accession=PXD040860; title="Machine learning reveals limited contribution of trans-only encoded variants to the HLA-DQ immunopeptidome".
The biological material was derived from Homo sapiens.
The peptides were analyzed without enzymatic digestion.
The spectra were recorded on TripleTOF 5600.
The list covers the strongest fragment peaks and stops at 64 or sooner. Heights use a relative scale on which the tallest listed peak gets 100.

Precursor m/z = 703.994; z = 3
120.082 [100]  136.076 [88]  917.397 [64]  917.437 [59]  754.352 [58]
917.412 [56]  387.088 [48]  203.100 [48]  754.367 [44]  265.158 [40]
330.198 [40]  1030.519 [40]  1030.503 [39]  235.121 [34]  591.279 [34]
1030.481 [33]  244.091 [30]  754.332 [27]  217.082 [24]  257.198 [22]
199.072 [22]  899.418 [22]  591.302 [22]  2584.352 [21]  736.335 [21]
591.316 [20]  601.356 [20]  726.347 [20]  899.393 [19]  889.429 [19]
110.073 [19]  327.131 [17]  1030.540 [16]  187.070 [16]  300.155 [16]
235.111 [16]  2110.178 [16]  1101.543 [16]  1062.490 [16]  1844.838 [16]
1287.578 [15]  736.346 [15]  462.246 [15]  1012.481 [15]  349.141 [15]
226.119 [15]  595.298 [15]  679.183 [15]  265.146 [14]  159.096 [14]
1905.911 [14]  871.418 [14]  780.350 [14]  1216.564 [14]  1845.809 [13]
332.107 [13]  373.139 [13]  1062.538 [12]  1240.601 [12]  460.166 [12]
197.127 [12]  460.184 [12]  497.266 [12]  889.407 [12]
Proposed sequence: HPINEYYIADASEDQVFV - very high, 99%
Modified residues: none
Molecular formula: C96H136N22O32
Calculated monoisotopic mass: 2108.9691 Da
Backbone bonds with an ion: 11 of 17
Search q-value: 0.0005
From protein: Sortilin-related receptor (SORL1, Q92673)
Protein positions: 344-361
Protein's organism: Homo sapiens
Observed mass: 2108.960 Da
Order not fixed by the main ion series: H1-P2, I3-N4, E13-V16, F17-V18
Ion assignments: 265.158: y2, 736.346: y6, 235.121: b2, 462.246: b4, 591.279: b5, 754.352: b6, 917.412: b7, 1030.503: b8, 1101.543: b9, 1216.564: b10, 1287.578: b11, 1845.809: b16, 1062.490: y10-H2O, 330.198: b3-H2O, 899.393: b7-H2O, 1012.481: b8-H2O, 300.155: int. IAD, 332.107: int. SED, 460.166: int. SEDQ, 110.073: Imm-H, 120.082: Imm-F, 136.076: Imm-Y